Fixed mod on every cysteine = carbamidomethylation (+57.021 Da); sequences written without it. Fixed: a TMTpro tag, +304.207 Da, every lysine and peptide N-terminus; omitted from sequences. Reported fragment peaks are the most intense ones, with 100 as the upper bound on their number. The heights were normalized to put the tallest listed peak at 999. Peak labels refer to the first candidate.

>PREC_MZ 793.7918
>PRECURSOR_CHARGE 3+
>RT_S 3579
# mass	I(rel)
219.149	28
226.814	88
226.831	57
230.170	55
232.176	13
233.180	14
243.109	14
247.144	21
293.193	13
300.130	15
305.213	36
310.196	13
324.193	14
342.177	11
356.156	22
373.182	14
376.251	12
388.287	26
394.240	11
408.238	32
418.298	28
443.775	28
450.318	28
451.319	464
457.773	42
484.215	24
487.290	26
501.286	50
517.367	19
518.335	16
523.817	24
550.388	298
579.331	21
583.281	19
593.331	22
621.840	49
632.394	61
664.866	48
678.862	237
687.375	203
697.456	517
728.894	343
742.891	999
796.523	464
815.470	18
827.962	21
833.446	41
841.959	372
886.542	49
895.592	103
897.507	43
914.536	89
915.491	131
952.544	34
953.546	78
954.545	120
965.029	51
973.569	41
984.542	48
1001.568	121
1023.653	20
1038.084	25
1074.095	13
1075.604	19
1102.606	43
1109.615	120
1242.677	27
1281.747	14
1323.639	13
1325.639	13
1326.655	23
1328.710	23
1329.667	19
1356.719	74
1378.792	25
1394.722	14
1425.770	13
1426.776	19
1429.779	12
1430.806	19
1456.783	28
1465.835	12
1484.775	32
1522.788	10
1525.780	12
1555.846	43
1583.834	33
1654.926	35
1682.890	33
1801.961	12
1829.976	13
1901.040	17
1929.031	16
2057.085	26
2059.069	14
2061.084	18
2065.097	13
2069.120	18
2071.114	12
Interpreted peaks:
  219.149 internal-VF-CO
  243.109 internal-NQ
  247.144 internal-VF
  300.130 internal-GNQ
  305.213 whole tag
  324.193 b(3)++
  342.177 internal-NQV
  356.156 internal-PSGN
  408.238 b(5)++
  451.319 y(1)
  457.773 b(6)++
  484.215 internal-PSGNQ
  501.286 b(7)++
  518.335 b(2)
  550.388 y(2)
  583.281 internal-PSGNQV
  593.331 b(9)++
  621.840 b(10)++
  678.862 b(11)++
  697.456 y(3)
  742.891 b(12)++
  796.523 y(4)
  815.470 b(5)
  833.446 b(14)-NH3++
  841.959 b(14)++
  886.542 a(6)
  895.592 y(5)
  897.507 b(6)-NH3
  914.536 b(6)
  915.491 b(15)++
  965.029 b(16)++
  973.569 a(7)
  984.542 b(7)-NH3
  1001.568 b(7)
  1023.653 y(6)
  1242.677 b(10)
  1281.747 y(9)
  1356.719 b(11)
  1378.792 y(10)
  1456.783 a(12)
  1465.835 y(11)
  1484.775 b(12)
  1555.846 a(13)
  1583.834 b(13)
  1829.976 b(15)
First choice: GREPAVSPSGNQVVFVK
ID confidence: 99%
Close rivals: none close
Chemical formula: C94[13C]14H177N25[15N]4O30 | Precursor mass error: -1.3 ppm | Share of listed intensity explained: 70% | Backbone bonds with an ion: 14 of 16 | Protein match: TolB protein (Bd0632, Q6MQ52) | Protein positions: 425-441 | Organism: Bdellovibrio bacteriovorus | Measured neutral mass: 2378.354 Da | Stretches of unproven order: G1-R2, P4-A5

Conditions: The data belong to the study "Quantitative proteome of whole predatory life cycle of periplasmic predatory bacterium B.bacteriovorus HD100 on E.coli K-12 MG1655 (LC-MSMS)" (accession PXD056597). The biological material was derived from Bdellovibrio bacteriovorus HD100. Sample conditions: strain: HD100 and K-12 MG1655; material: cell pellet; genotype: wild type; medium: Ca/HEPES buffer. Digestion of the proteins employed trypsin. Instrument | Orbitrap Fusion Lumos.